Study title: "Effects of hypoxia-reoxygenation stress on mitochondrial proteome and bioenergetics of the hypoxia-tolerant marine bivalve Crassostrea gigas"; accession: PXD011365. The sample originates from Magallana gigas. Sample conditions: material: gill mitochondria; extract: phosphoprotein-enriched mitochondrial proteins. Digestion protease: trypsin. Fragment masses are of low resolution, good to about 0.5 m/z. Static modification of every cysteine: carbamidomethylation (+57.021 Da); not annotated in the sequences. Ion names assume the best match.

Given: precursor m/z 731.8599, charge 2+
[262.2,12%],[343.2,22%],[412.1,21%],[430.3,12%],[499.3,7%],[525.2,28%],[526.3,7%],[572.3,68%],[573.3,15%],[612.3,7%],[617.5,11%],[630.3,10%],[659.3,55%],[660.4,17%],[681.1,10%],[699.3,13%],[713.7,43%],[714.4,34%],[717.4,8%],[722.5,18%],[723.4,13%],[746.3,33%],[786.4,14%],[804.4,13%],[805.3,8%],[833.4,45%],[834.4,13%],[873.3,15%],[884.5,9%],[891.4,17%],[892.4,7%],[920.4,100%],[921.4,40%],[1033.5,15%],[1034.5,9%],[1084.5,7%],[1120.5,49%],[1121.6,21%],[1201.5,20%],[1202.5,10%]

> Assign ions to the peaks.
| m/z | ion |
|---|---|
| 920.4 | y9 |
| 572.3 | y5 |
| 659.3 | y6 |
| 1120.5 | y11 |
| 833.4 | y8 |
| 921.4 | y9+i |
| 746.3 | y7 |
| 525.2 | b5-H2O |
| 343.2 | b3 |
| 412.1 | b4-H2O |
| 1121.6 | y11+i |
| 1201.5 | b12 |
| 891.4 | b9 |
| 660.4 | y6+i |
| 873.3 | b9-H2O |
| 573.3 | y5+i |
| 1033.5 | y10 |
| 786.4 | b8-H2O |
| 699.3 | b7-H2O |
| 834.4 | y8+i |
| 804.4 | b8 |
| 430.3 | b4 |
| 262.2 | y2 |
| 617.5 | y12²⁺ |
| 630.3 | b6 |
| 1202.5 | b12+i |
| 1034.5 | y10+i |
| 717.4 | b7 |
| 805.3 | b8+i |
| 892.4 | b9+i |
| 612.3 | b6-H2O |
| 1084.5 | b11-H2O |

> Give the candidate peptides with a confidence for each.
NDISISSSSPNVSR, probability 99%

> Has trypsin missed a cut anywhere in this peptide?
No site was missed.

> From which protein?
Na(+)/H(+) exchange regulatory cofactor NHE-RF1 (CGI_10018985, K1RDG2), residues 302 to 315.

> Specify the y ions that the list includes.
y2, y5, y6, y7, y8, y9, y10, y11 and y12.

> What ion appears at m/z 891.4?
That peak, m/z 891.4, is b9: the first 9 residues (NDISISSSS), charge 1+.